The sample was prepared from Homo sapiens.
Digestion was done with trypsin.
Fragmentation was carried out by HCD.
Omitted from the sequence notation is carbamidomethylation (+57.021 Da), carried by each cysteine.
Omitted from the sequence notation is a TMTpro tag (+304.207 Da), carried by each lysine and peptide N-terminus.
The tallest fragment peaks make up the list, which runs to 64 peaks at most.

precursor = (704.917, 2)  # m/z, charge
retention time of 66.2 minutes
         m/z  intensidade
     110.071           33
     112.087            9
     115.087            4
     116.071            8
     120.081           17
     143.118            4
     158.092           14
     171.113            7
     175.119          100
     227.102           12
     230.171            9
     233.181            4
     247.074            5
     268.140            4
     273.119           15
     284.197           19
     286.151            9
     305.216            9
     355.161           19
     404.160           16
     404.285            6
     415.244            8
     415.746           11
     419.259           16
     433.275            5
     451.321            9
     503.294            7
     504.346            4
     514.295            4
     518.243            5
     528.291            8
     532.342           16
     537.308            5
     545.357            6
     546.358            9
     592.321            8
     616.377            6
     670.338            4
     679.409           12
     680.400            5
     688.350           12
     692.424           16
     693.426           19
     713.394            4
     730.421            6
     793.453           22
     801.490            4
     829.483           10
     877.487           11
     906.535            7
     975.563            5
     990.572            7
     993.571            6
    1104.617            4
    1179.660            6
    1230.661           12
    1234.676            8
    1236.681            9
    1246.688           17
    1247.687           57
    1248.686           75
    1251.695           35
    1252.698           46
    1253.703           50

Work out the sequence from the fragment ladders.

The precursor's neutral mass is 1407.819 Da, given m/z 704.917 and charge 2+.

y series, read from the C-terminus, beginning at water plus a proton (19.018):
y1 175.119: +156.101 = R
y(n) 503.294: +328.175 = a gap that this step does not resolve
y(n) 616.377: +113.083 = L/I
y(n) 730.421: +114.044 = N
y(n) 877.487: +147.066 = F
y(n) 990.572: +113.085 = L/I
Beyond the last y ion, up to the whole peptide (MH+): 418.25 = N with the terminal +304.21

In the b series, reading runs from the N-terminus and begins at a proton (1.007):
b1 419.259: +418.252 = N with the terminal +304.21
b2 532.342: +113.083 = L/I
b3 679.409: +147.067 = F
b4 793.453: +114.044 = N
b5 906.535: +113.082 = L/I
b6 993.571: +87.036 = S
Gap between the last b ion and the whole peptide (MH+, less water): 397.25 = a gap that this step does not resolve

Across the two ladders, b 993.571 to the complement of y 175.119: 241.14 = a gap that could be L/I + Q

The steps fix NLFNLS<gap 241.14>R, where a mass stands for residues that they leave open. Mass does not tell L from I, so L stands for either.

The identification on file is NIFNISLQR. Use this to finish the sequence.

Gap 241.14 -> LQ (241.143)
The whole peptide comes to 1407.816 Da, against 1407.819 measured.

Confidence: 99%
What each peak is:
  175.119 y1
  793.453 b4
  120.081 immonium F
  532.342 b2
  419.259 b1
  158.092 y1-NH3
  679.409 b3
  877.487 y7
  286.151 y2-NH3
  112.087 immonium R-NH3
  305.216 tag ion
  503.294 y4
  990.572 y8
  906.535 b5
  616.377 y5
  730.421 y6
  993.571 b6
  975.563 b6-H2O
  713.394 y6-NH3
  504.346 a2